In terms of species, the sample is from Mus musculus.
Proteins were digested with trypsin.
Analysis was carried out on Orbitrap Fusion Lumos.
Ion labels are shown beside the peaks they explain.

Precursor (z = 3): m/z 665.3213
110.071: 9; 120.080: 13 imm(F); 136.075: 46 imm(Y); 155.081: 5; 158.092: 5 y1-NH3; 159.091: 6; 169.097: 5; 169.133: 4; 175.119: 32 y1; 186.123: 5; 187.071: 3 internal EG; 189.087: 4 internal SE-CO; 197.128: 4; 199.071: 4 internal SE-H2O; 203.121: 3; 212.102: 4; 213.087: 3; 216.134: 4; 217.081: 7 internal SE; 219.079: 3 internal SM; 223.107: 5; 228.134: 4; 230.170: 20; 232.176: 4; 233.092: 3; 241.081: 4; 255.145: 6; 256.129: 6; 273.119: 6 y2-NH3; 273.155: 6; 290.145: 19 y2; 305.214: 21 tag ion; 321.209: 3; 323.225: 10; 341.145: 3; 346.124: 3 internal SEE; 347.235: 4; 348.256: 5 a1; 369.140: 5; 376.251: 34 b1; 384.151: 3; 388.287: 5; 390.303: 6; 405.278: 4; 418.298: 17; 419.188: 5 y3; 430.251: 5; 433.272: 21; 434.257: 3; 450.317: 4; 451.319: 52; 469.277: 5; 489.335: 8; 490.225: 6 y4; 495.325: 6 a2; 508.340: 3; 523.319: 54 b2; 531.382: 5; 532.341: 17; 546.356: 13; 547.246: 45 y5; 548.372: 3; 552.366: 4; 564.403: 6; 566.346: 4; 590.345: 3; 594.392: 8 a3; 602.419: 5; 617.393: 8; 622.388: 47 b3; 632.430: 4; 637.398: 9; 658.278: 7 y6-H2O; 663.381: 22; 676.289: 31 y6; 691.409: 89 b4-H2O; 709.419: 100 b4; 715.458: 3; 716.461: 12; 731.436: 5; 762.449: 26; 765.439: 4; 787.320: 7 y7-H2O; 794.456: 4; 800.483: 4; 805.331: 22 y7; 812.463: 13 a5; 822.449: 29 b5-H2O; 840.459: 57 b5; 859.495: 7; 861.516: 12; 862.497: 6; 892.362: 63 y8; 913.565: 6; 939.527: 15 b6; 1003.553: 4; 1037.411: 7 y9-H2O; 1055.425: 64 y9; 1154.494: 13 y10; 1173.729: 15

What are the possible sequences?
[TMTpro]-AFVSMVYSEEGAEDR [near certain, 99%]